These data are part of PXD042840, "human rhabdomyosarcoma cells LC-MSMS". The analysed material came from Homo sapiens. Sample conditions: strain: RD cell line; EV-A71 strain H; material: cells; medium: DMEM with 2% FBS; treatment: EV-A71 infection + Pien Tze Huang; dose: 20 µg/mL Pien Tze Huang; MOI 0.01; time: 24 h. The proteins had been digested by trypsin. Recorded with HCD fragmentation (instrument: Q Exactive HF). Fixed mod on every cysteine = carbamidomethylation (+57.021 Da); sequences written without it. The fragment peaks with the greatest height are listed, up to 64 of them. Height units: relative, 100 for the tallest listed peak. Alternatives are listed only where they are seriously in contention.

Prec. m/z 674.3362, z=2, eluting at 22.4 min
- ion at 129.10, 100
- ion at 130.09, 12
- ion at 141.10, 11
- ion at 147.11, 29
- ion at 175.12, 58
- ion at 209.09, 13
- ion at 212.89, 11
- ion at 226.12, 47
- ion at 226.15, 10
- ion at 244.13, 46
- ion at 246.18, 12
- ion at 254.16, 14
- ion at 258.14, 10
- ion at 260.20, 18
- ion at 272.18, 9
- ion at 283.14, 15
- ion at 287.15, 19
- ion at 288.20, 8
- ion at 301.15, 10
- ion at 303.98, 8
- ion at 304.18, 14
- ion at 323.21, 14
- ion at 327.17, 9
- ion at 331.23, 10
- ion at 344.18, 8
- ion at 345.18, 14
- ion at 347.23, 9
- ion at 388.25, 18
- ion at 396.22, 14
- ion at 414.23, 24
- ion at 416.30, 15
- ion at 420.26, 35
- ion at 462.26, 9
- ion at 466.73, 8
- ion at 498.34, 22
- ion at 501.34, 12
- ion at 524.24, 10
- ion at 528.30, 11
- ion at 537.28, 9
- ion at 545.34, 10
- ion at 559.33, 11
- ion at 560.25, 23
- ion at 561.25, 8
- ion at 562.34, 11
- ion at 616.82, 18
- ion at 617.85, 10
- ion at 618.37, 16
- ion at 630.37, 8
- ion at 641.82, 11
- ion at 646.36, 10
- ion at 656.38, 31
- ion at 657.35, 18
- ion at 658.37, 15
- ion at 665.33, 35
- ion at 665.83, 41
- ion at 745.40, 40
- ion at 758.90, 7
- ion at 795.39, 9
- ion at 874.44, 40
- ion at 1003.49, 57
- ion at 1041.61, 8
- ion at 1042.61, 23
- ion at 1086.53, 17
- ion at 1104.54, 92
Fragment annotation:
y1 175.12
y2 288.20
y4 498.34
y5 658.37
y6 745.40
y7 874.44
y8 1003.49
y9 1104.54
y10²⁺ 616.82
b2 244.13
b3 345.18
y9-H2O 1086.53
b2-H2O 226.12
b3-H2O 327.17
precursor-H2O²⁺ 665.33
precursor-H2O²⁺+i 665.83
Best match: DKTEESCPILR
Estimated confidence: firm
Other candidates: none in contention
Theoretical neutral mass: 1346.6500 Da
Mass error: +5.8 ppm
Backbone bonds with an ion: 9 of 10
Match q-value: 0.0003
From protein: Collagen alpha-1(XIX) chain (COL19A1, Q14993)
Residues: 28-38
Precursor neutral mass: 1346.658 Da
Residues the ladder does not order: P8-I9